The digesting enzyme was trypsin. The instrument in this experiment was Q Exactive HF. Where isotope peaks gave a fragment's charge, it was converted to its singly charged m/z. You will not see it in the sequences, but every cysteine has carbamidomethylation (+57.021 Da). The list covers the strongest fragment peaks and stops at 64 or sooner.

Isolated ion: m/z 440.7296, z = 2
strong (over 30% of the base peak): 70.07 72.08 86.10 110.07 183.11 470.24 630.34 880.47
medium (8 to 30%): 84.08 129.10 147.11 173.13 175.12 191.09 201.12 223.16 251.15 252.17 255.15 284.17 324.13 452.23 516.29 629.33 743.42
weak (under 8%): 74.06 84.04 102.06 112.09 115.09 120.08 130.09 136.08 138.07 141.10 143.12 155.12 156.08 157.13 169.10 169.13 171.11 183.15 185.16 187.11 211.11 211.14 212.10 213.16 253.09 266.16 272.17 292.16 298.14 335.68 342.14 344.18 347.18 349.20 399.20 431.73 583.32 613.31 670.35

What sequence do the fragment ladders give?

Since the precursor at m/z 440.7296 has charge 2+, its neutral mass is 879.445 Da.

Beginning at water plus a proton (19.018), read the y ions from the C-terminus:
y1 147.11: +128.09 = K
y2 284.17: +137.06 = H
y3 399.20: +115.03 = D
y4 470.24: +71.04 = A
y5 583.32: +113.08 = L/I
y6 670.35: +87.03 = S
End of the y ladder to MH+: 210.10 = a gap that this step does not resolve

Reading from the N-terminal end, the b series starts at a proton (1.007):
b? 211.11: +210.10 = a gap that this step does not resolve
b? 298.14: +87.03 = S

The steps fix <210.10>SLADHK, where a mass stands for residues that they leave open. Any L could be I.

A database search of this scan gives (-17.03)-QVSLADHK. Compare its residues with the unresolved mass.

210.10 Da is (-17.03)-QV, whose residues add up to 210.100.
Whole peptide: calculated 879.445 Da, measured 879.445.

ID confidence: 0.99
Peak identities:
mz,ion
86.10,imm L/I
110.07,imm H
183.11,a2
72.08,imm V
470.24,y4
284.17,y2
173.13,int. SL-CO
84.08,imm K-NH3
129.10,y1-H2O
201.12,int. SL
452.23,y4-H2O
324.13,int. ADH
147.11,y1
266.16,y2-H2O
583.32,y5
670.35,y6
253.09,int. DH
211.11,b2
335.68,y6²⁺
399.20,y3
298.14,b3
84.04,a1
169.10,int. VS-H2O
130.09,y1-NH3
187.11,int. VS
292.16,y5²⁺
431.73,p-H2O²⁺